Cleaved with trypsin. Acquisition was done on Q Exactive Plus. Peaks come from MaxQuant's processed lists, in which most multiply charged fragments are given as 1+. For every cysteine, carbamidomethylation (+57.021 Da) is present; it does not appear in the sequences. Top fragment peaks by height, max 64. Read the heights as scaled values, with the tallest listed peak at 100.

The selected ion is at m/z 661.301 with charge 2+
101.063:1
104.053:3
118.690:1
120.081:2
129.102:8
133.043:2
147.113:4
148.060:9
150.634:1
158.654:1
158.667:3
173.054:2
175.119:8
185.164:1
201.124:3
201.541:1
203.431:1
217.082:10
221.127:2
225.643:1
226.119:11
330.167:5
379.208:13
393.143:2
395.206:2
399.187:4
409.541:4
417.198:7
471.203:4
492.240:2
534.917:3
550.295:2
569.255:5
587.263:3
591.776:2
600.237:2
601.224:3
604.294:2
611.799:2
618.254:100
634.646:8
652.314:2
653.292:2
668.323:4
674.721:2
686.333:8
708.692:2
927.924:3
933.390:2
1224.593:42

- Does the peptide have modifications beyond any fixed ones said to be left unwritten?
  No, nothing to report.

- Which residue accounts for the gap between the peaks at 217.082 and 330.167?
  The peaks are 113.085 apart, matching leucine or isoleucine (L/I) with residue mass 113.084.

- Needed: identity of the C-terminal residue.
  Glutamate [E].

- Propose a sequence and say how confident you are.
  SEISSTVPQGGME, probability 99%

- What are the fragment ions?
  104.053 = immonium M | 148.060 = y1 | 201.124 = int(IS) | 217.082 = b2 | 226.119 = int(PQ) | 330.167 = b3 | 393.143 = y4 | 399.187 = b4-H2O | 417.198 = b4 | 471.203 = int(PQGGM) | 587.263 = b6-H2O | 601.224 = y6-NH3 | 618.254 = y6 | 686.333 = b7-H2O